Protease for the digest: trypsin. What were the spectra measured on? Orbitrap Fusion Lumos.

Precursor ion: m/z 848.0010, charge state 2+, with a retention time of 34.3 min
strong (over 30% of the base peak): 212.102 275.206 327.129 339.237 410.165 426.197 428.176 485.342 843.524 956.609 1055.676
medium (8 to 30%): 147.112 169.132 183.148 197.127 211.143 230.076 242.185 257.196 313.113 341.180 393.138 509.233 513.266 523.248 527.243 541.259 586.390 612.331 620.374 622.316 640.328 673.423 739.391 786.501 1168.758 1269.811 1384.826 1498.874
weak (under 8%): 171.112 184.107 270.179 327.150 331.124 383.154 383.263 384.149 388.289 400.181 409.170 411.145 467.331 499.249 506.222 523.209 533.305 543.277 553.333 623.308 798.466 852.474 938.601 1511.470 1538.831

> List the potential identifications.
VPNDTIVLGLSTPLKK (secure, 99%)

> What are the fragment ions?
{"y1": 147.112, "y2": 275.206, "y3": 388.289, "y4": 485.342, "y5": 586.390, "y6": 673.423, "y7": 786.501, "y8": 843.524, "y9": 956.609, "y10": 1055.676, "y11": 1168.758, "y12": 1269.811, "y13": 1384.826, "y14": 1498.874, "y15²⁺": 798.466, "b2": 197.127, "b4": 426.197, "b5": 527.243, "b6": 640.328, "b7": 739.391, "b8": 852.474, "y2-H2O": 257.196, "y4-H2O": 467.331, "y9-H2O": 938.601, "b4-NH3": 409.170, "b5-H2O": 509.233, "b6-H2O": 622.316, "a2": 169.132, "a5": 499.249, "a6": 612.331, "LG internal": 171.112, "PL-CO internal": 183.148, "PN-CO internal": 184.107, "PL internal": 211.143, "PN internal": 212.102, "ND internal": 230.076, "LK internal": 242.185, "VLG internal": 270.179, "NDT-H2O internal": 313.113, "PND internal": 327.129, "NDT internal": 331.124, "PLK internal": 339.237, "IVLG internal": 383.263, "PNDT internal": 428.176, "PNDTI internal": 541.259}

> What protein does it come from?
Leucine-rich repeat domain-containing protein (Fjoh_3343, A5FEK9), residues 36 to 51.

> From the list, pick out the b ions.
b2, b4, b5, b6, b7 and b8.

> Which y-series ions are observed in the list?
y1, y2, y3, y4, y5, y6, y7, y8, y9, y10, y11, y12, y13, y14 and y15.

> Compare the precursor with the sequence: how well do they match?
With a calculated m/z of 848.0062, the error comes to -6.1 ppm.